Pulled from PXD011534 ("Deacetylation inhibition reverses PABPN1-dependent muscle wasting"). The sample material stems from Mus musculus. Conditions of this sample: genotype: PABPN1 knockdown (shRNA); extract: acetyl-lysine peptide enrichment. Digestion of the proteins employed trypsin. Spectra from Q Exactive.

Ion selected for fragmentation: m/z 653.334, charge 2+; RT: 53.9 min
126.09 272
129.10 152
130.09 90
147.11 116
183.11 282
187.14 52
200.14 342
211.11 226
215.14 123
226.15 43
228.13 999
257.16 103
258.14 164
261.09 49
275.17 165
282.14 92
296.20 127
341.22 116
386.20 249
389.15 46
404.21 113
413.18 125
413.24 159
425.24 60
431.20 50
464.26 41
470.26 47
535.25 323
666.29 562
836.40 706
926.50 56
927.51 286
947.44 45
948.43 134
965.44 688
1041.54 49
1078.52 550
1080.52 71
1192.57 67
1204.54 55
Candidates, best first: {"LNLEK(+42.01)MMEQK": 0.90}
PTMs: acetylation on K5 | Monoisotopic mass: 1304.6468 Da | Explained intensity: 81% | Backbone bonds with an ion: 9 of 9 | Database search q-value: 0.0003 | Protein match: Dihydrolipoyl dehydrogenase, mitochondrial (Dld, O08749) | Observed mass: 1304.653 Da | Residues the ladder does not order: none
Explained peaks:
| m/z | ion |
|---|---|
| 126.09 | imm(K(ac)-17) |
| 129.10 | y1-18 |
| 130.09 | y1-17 |
| 147.11 | y1 |
| 200.14 | a2 |
| 211.11 | b2-17 |
| 228.13 | b2 |
| 257.16 | y2-18 |
| 258.14 | y2-17 |
| 261.09 | int. ME |
| 275.17 | y2 |
| 341.22 | b3 |
| 386.20 | b6^2+ |
| 389.15 | int. MEQ |
| 404.21 | y3 |
| 413.18 | int. EK(+42.01)M-18 |
| 413.24 | int. LEK(+42.01) |
| 431.20 | int. EK(+42.01)M |
| 470.26 | b4 |
| 535.25 | y4 |
| 666.29 | y5 |
| 836.40 | y6 |
| 965.44 | y7 |
| 1078.52 | y8 |
| 1192.57 | y9 |